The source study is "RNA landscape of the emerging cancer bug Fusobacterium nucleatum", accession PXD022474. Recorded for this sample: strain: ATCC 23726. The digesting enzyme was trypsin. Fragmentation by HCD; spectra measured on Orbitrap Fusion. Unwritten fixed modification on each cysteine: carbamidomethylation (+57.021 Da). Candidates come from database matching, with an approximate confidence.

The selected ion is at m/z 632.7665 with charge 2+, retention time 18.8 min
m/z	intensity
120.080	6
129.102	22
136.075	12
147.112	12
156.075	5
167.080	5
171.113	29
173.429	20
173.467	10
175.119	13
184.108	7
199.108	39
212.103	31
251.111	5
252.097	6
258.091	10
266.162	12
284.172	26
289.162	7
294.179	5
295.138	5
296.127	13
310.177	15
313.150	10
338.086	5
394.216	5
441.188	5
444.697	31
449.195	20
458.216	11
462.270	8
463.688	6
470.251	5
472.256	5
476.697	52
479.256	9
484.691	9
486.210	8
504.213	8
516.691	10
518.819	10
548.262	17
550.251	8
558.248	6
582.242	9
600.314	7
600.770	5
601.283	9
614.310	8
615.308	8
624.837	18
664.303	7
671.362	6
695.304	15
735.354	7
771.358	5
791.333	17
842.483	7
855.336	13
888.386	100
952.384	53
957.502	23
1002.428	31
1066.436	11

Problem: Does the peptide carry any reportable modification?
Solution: Yes, it has oxidation on M6.

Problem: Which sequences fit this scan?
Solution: TPNPCM(+15.99)VCNR
Est. probability: 0.99
Alternative assignments: none close

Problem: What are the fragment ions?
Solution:
171.113	a(2)
175.119	y(1)
199.108	b(2)
289.162	y(2)
295.138	b(3)-H2O
296.127	b(3)-NH3
313.150	b(3)
444.697	y(7)-CH4SO++
449.195	y(3)
476.697	y(7)++
548.262	y(4)
582.242	y(9)++
600.770	p-CH4SO++
695.304	y(5)
791.333	y(6)-CH4SO
855.336	y(6)
888.386	y(7)-CH4SO
952.384	y(7)
1002.428	y(8)-CH4SO
1066.436	y(8)

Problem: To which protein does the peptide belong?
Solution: tRNA-specific 2-thiouridylase MnmA 1 (mnmA1, Q8R5X3), residues 102 to 111.

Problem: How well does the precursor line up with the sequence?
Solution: Taking 632.7652 as the calculated m/z, the error equals +2.1 ppm.

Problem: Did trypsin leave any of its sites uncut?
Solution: Missed sites: 0.